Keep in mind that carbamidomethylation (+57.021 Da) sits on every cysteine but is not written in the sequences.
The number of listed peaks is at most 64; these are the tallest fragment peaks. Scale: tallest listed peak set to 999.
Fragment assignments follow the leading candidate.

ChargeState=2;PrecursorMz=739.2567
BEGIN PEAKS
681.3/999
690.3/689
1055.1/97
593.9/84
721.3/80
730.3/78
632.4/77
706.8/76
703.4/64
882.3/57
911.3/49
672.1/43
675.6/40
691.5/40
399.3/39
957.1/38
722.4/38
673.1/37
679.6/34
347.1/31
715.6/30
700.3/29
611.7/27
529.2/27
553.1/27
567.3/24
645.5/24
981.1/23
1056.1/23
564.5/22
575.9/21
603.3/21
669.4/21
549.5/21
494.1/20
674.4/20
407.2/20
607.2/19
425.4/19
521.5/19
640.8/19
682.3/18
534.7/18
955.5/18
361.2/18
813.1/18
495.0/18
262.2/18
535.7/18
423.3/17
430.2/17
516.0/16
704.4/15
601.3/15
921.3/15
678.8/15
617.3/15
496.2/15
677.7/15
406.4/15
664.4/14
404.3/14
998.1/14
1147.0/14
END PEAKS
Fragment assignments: 690.3 [p-H3PO4++], 1055.1 [y9], 593.9 [y10++], 730.3 [p-H2O++], 911.3 [y7], 399.3 [y3], 567.3 [b6], 1056.1 [y9 13C], 603.3 [b12-H3PO4++]
First choice: AGYMGSS(ph)DDDHSR
Confidence: 90%
Other possibilities: AGYMGSSDDDHS(ph)R 5%
Chemical formula: C54H81N18O27PS | Calculated mass: 1476.4977 Da | Mass error: +0.8 ppm | Backbone bonds with an ion: 4 of 12 | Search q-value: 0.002 | Species: Mus musculus | Neutral mass: 1476.499 Da | Residues the ladder does not order: A1-Y3, G5-S6, S7-D10, H11-R13

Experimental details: Taxonomy: Mus musculus. Tissue protein extracts separated by SDS-PAGE (65 µg), gel slices digested in-gel with trypsin; phosphopeptides enriched by SCX fractionation and IMAC; LC-MS/MS on LTQ-Velos-Orbitrap. Experimental condition: run type: fraction series; material: testis; extract: phosphopeptides, SCX-IMAC enrichment; fraction: 9. The digesting enzyme was trypsin. Peptide fragmentation: CID. Fragment masses are of low resolution, good to about 0.5 m/z.